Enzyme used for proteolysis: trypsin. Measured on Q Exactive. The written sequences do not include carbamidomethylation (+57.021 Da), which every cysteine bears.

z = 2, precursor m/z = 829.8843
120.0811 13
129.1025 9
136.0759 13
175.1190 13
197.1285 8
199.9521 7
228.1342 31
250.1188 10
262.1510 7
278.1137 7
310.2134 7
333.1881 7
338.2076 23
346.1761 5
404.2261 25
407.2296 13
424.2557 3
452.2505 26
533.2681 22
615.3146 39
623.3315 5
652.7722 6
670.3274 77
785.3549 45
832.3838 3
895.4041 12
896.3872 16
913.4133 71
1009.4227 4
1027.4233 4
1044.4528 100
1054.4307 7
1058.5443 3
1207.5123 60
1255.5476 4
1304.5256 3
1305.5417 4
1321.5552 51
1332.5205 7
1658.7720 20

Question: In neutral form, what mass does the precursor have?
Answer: Using (m/z − 1.00728) × 2, the mass is 1657.754 Da.

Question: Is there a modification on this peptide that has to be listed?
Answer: Yes, the peptide carries cyclisation to pyroglutamate on the N-terminus.

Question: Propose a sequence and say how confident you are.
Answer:
* [-17.0265]-QIINYMQDHEAASR, 99%

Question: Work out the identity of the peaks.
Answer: immonium Y = 136.0759, y1 = 175.1190, a2 = 197.1285, int. IN = 228.1342, int. NY-CO = 250.1188, y2 = 262.1510, int. NY = 278.1137, a3 = 310.2134, y3 = 333.1881, b3 = 338.2076, y4 = 404.2261, a4 = 424.2557, b4 = 452.2505, y5 = 533.2681, b5 = 615.3146, y11-NH3(2+) = 652.7722, y6 = 670.3274, y7 = 785.3549, y8-H2O = 895.4041, y8-NH3 = 896.3872, y8 = 913.4133, y9-NH3 = 1027.4233, y9 = 1044.4528, y10 = 1207.5123, b10 = 1255.5476, y11-NH3 = 1304.5256, y11 = 1321.5552

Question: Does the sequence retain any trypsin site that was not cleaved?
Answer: No missed sites.

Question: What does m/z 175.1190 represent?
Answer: Ion y1 is the peak at m/z 175.1190: the last residue (R), charge 1+.

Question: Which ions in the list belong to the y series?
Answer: y1, y2, y3, y4, y5, y6, y7, y8, y9, y10 and y11.

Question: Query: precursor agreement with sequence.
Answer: Since the calculated m/z is 829.8832, the error works out to +1.3 ppm.